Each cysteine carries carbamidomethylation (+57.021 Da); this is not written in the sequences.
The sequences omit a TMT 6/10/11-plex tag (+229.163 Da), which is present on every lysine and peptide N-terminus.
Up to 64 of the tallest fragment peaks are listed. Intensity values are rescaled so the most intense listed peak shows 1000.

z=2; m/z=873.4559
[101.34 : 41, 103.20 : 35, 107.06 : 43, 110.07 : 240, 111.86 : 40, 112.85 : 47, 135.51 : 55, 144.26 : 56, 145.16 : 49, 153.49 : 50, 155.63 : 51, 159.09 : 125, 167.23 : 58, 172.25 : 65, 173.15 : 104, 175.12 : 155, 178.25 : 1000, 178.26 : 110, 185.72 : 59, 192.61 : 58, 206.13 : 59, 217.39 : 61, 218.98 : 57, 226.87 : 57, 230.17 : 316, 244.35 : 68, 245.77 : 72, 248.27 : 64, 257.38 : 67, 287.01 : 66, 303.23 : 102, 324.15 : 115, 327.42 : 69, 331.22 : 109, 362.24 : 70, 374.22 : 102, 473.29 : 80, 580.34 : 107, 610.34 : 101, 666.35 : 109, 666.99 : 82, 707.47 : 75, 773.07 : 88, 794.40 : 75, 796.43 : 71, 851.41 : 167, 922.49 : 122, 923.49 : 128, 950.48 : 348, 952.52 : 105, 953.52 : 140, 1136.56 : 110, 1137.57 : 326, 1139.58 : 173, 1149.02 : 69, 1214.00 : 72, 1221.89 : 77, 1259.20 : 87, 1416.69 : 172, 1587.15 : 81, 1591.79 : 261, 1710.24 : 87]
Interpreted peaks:
175.12: y1 +R
374.22: y3 +AQ
473.29: y4 +V
610.34: y5 +H
796.43: y6 +W
952.52: y8 +GV
331.22: b1 +T
794.40: b5
851.41: b6 +G
950.48: b7 +V
1136.56: b8 +W
303.23: a1
580.34: a3
922.49: a7
110.07: imm H
159.09: imm W
230.17: intact tag
923.49: a7 iso1
Shortlist:
1) TNYGEGVWHVAQR (confidence 99%)
Mods: only the fixed ones | Calculated mass: 1744.8848 Da | Mass error: +7.1 ppm | Cleavages seen: 8 of 12 | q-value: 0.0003 | Protein match: CO-methylating acetyl-CoA synthase (Dhaf_2797, B8FXA2) | Protein positions: 408-420 | Taxon: Desulfitobacterium hafniense | Stretches of unproven order: N2-E5, A11-Q12

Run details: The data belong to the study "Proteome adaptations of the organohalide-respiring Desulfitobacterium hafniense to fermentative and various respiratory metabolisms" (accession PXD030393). Organism(s): Desulfitobacterium hafniense DCB-2. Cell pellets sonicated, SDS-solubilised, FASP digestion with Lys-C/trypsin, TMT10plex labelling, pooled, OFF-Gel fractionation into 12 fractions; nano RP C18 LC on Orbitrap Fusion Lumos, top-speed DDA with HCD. Recorded for this sample: strain: DCB-2; material: cells; extract: OFF-Gel peptide fraction; fraction: 10. Cleaved with trypsin. Mass spectrometer Orbitrap Fusion Lumos, fragmentation HCD.